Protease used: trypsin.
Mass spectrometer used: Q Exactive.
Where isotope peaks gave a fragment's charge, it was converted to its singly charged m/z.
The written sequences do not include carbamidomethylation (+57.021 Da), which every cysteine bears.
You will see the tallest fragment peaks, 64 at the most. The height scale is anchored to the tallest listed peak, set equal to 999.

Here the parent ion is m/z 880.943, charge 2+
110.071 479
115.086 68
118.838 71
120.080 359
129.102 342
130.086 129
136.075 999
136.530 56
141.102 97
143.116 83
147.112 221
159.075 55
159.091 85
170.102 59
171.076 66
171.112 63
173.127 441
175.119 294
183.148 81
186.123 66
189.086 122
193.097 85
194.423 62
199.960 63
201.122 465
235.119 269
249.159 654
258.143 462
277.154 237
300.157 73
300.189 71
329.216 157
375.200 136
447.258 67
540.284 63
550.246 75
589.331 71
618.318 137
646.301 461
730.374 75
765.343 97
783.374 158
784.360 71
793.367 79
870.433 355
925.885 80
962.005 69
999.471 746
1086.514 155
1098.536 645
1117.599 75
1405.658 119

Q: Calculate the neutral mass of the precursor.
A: By the relation M = (m/z − 1.00728) × 2, M is 1759.871 Da.

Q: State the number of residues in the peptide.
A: 16 residues.

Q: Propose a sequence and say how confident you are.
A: YLADSLVESGHTLAER
Reliability: near certain
Could also be: n/a

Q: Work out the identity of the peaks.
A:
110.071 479 H immonium
115.086 68 ?
118.838 71 ?
120.080 359 ?
129.102 342 ?
130.086 129 ?
136.075 999 Y immonium
136.530 56 ?
141.102 97 ?
143.116 83 ?
147.112 221 ?
159.075 55 ?
159.091 85 ?
170.102 59 ?
171.076 66 ?
171.112 63 ?
173.127 441 int. SL-CO
175.119 294 y1
183.148 81 ?
186.123 66 ?
189.086 122 ?
193.097 85 ?
194.423 62 ?
199.960 63 ?
201.122 465 int. SL
235.119 269 ?
249.159 654 a2
258.143 462 ?
277.154 237 b2
300.157 73 ?
300.189 71 int. SLV
329.216 157 ?
375.200 136 y3
447.258 67 ?
540.284 63 ?
550.246 75 b5
589.331 71 y5
618.318 137 ?
646.301 461 ?
730.374 75 ?
765.343 97 ?
783.374 158 ?
784.360 71 ?
793.367 79 ?
870.433 355 y8
925.885 80 ?
962.005 69 ?
999.471 746 y9
1086.514 155 ?
1098.536 645 y10
1117.599 75 ?
1405.658 119 ?